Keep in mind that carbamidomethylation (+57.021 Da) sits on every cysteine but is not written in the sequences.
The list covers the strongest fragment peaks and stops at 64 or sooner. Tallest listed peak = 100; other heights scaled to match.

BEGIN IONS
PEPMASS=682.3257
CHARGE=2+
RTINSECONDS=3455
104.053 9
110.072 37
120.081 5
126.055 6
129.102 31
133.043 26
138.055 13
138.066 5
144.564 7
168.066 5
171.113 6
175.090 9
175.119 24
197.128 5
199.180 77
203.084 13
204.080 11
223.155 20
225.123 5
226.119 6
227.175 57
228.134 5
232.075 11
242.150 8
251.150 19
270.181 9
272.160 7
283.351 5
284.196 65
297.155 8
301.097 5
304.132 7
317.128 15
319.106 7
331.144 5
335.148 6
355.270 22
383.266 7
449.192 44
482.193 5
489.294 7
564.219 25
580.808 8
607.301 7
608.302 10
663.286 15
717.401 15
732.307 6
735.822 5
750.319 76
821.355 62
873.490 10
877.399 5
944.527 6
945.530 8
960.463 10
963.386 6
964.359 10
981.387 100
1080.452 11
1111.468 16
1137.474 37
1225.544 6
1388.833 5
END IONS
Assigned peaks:
ion	m/z
y1 +R	175.12
y2 +C	335.15
y3 +N	449.19
y4 +D	564.22
y5 +V	663.29
y6 +S	750.32
y7 +A	821.36
y8 +C	981.39
y9 +V	1080.45
y10 +G	1137.47
b2 +LL	227.18
b3 +G	284.20
b4 +V	383.27
y6-H2O	732.31
y8-NH3	964.36
y8-H2O^2	482.19
a2	199.18
a4	355.27
LG internal	171.11
CA-CO internal	204.08
CA internal	232.08
LGV internal	270.18
CAS-H2O internal	301.10
GVC internal	317.13
CAS internal	319.11
VCA internal	331.14
immonium C(cam)	133.04
Proposed sequence: LLGVCASVDNCR, probability 99%
Calculated mass: 1362.6384 Da
Mass error: -1.1 ppm
Share of listed intensity explained: 67%
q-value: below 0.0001
Protein: APOBEC1 complementation factor (a1cf, A0A8C4F0L1)
Protein's organism: Dicentrarchus labrax
Neutral mass: 1362.637 Da
Residues whose order the peaks leave open: none

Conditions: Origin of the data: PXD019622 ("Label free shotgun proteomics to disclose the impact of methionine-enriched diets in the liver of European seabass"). Sample: Dicentrarchus labrax. Sample details: material: liver; time: 85 days of feeding. The proteins underwent trypsin digestion. The instrument was Q Exactive.